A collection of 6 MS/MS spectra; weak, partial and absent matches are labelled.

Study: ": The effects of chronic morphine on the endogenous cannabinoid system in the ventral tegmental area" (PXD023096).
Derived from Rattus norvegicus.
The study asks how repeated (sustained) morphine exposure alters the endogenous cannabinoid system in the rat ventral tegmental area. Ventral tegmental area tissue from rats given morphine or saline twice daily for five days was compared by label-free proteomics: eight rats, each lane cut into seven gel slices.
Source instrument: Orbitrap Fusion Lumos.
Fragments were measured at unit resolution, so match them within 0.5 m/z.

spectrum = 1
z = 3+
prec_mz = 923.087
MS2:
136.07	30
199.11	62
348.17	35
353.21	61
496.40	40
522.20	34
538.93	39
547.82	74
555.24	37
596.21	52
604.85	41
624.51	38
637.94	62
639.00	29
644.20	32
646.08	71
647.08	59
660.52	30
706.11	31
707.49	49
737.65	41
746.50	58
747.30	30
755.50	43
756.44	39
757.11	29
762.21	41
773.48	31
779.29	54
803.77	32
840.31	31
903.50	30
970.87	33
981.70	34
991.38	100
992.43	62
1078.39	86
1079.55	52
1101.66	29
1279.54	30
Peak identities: no ion series assigned
Suggested sequence: none found
Observed mass: 2766.239 Da

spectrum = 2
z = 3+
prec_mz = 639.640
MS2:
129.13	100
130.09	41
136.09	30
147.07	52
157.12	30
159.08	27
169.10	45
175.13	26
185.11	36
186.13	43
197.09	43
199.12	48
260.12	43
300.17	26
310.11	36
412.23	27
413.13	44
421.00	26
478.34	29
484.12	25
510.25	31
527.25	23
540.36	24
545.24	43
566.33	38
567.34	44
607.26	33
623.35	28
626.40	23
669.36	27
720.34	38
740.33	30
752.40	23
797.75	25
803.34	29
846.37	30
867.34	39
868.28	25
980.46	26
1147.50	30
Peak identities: y1 +K = 147.07, y2 +I = 260.12, y4 +SM = 478.34, y5 +E = 607.26, y6 +L = 720.34, y7 +M[Oxidation] = 867.34, b6 = 566.33, b7 +C = 669.36, b8 +A = 740.33, b9-98(2+) = 412.23, y7 isotope = 868.28
Suggested sequence: AGKPVICAT[Phospho]QM[Oxidation]LESMIK picked at isotope +1, 98%
Modified residues: phosphorylation on T9 and oxidation on M11
Elemental formula: C78H139N20O27PS3
Bond coverage: 9 of 16
From protein: Pyruvate kinase PKM (Pkm, P11980)
Species: Rattus norvegicus
Observed mass: 1915.898 Da (M+1 peak)

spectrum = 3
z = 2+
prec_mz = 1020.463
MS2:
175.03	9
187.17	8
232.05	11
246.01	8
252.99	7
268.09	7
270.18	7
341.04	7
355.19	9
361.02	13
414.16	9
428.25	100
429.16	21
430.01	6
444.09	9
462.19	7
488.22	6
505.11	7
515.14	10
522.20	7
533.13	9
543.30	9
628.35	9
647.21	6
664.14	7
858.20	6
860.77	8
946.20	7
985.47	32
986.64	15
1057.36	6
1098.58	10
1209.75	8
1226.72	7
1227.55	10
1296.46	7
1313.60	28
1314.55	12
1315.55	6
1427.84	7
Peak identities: no ion series assigned
Suggested sequence: no reliable match
Observed mass: 2038.911 Da

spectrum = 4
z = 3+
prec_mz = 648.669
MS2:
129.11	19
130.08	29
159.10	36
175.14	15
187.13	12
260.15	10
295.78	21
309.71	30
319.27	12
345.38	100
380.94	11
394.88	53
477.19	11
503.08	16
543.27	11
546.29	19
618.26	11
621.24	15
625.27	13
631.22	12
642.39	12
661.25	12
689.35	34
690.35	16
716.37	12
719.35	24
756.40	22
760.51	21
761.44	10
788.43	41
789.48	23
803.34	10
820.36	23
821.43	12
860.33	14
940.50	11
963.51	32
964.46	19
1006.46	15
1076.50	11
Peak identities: y3 +TAK = 319.27, y6 +GGL = 546.29, y8 +GL = 716.37, y10 +GS[Phospho] = 940.50, b4(2+) = 260.15, b5 +V = 618.26, b5(2+) = 309.71, b6 +A = 689.35, b6(2+) = 345.38, b7 +V = 788.43, b7(2+) = 394.88, b9(2+) +IC = 503.08, y1-18 = 129.11, y1-17 = 130.08, y7-17 = 642.39, b14-18(2+) = 719.35, a7 = 760.51, b6 isotope = 690.35, b7 isotope = 789.48
Suggested sequence: HRPQVAVICGS[Phospho]GLGGLTAK, 99%
Modified residues: phosphorylation on S11
Elemental formula: C80H139N26O26PS
Bond coverage: 8 of 18
From protein: Purine nucleoside phosphorylase (Pnp, P85973)
Species: Rattus norvegicus
Observed mass: 1942.985 Da

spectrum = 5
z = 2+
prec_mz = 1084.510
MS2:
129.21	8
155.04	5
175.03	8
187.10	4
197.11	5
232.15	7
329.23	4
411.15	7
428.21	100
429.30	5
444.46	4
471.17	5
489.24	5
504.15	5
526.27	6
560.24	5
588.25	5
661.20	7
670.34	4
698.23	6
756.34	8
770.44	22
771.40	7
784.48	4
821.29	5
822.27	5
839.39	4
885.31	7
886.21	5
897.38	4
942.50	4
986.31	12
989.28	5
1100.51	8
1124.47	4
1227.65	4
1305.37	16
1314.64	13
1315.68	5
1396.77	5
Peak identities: y1 +R = 175.03, y2 +G = 232.15, y4 +PV = 428.21, y7 +NID = 770.44, y8 +N[Deamidated] = 885.31, b5 = 489.24, b6 +A = 560.24, b7 +T = 661.20, b10 +LSQ = 989.28, y4-17 = 411.15, y5-17 = 526.27, b5-18 = 471.17, b8-18 = 756.34, y4 isotope = 429.30, y7 isotope = 771.40, y8 isotope = 886.21
Suggested sequence: KACADATLSQIT[Phospho]N[Deamidated]NIDPVGR, 80%; KACADATLSQIT[Phospho]NN[Deamidated]IDPVGR, 5%
From protein: Guanine nucleotide-binding protein G(I)/G(S)/G(T) subunit beta-1 (Gnb1, P54311)
Species: Rattus norvegicus
Observed mass: 2167.005 Da

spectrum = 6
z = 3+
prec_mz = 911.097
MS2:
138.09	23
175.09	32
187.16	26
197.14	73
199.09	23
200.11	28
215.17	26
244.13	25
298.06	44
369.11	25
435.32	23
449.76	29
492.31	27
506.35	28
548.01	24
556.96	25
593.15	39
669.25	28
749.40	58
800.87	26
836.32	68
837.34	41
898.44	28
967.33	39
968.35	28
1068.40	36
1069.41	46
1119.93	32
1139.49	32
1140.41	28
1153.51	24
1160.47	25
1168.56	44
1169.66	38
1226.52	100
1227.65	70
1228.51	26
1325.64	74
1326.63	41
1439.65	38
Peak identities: y1 +R = 175.09, y4 +TCL = 492.31, y5 +T = 593.15, y7 +GV = 749.40, y8 +S = 836.32, y9 +M = 967.33, y10 +T = 1068.40, y11 +A = 1139.49, y12 +S = 1226.52, y13 +V = 1325.64, y20(2+) = 1069.41, y21(2+) +T = 1119.93, y22(2+) +P = 1168.56, b2 +LT = 215.17, b2-18 = 197.14, a2 = 187.16, b3-98 or b5(2+) = 298.06, y8 isotope = 837.34, y9 isotope = 968.35, y11 isotope = 1140.41, y12 isotope = 1227.65, y13 isotope = 1326.63
Suggested sequence: LTT[Phospho]PTYGDLNHLVSATMSGVTTCLR, 85%; LT[Phospho]TPTYGDLNHLVSATMSGVTTCLR, 5%
Modified residues: phosphorylation on T3
Elemental formula: C113H188N31O41PS2
Bond coverage: 14 of 24
Observed mass: 2730.269 Da